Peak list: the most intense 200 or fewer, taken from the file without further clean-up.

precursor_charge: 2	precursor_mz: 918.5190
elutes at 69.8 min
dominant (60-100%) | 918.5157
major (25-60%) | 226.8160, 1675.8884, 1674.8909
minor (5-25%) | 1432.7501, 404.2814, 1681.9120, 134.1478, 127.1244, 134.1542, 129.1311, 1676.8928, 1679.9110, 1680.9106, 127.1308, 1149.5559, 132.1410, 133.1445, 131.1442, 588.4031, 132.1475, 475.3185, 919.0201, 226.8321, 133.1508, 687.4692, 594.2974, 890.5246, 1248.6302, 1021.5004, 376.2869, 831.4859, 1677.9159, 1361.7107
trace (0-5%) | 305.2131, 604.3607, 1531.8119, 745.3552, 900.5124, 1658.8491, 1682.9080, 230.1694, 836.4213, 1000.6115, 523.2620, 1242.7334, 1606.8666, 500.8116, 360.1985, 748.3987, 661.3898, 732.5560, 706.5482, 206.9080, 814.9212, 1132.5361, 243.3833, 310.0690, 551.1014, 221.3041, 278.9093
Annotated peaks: 360.1985 is y(3), 523.2620 is y(4), 594.2974 is y(5), 836.4213 is y(7), 1021.5004 is y(9), 1149.5559 is y(10), 1248.6302 is y(11), 1361.7107 is y(12), 1432.7501 is y(13), 404.2814 is b(1), 475.3185 is b(2), 588.4031 is b(3), 687.4692 is b(4), 1000.6115 is b(7), 1242.7334 is b(9), 1132.5361 is y(10)-17, 376.2869 is a(1), 918.5157 is precursor^2, 305.2131 is cleaved tag, 127.1244 is tag reporter, 127.1308 is tag reporter, 129.1311 is tag reporter, 131.1442 is tag reporter, 132.1410 is tag reporter, 132.1475 is tag reporter, 133.1445 is tag reporter, 133.1508 is tag reporter, 134.1478 is tag reporter, 134.1542 is tag reporter, 919.0201 is precursor^2 M+1
First choice: (+304.21)-VALVQGQLEAYNAR (0.99)
PTMs: a TMTpro tag on the N-terminus
Molecular formula: C75[13C]7H135N21[15N]2O24
Calculated monoisotopic mass: 1835.0226 Da
Precursor error: +0.5 ppm
Explained intensity: 62%
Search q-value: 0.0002
Species: Bdellovibrio bacteriovorus
Precursor neutral mass: 1835.023 Da

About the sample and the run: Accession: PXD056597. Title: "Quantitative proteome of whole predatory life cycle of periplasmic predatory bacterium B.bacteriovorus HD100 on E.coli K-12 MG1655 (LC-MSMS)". The sample was sourced from Bdellovibrio bacteriovorus HD100. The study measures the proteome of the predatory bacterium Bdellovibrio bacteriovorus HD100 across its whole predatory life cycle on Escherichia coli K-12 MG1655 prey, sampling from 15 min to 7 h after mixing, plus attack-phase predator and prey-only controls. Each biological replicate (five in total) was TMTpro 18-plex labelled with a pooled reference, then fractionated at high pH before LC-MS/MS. The sample: strain: HD100 and K-12 MG1655; material: cell pellet; genotype: wild type; medium: Ca/HEPES buffer. Protease for the digest: trypsin. Instrument for these spectra: Orbitrap Fusion Lumos.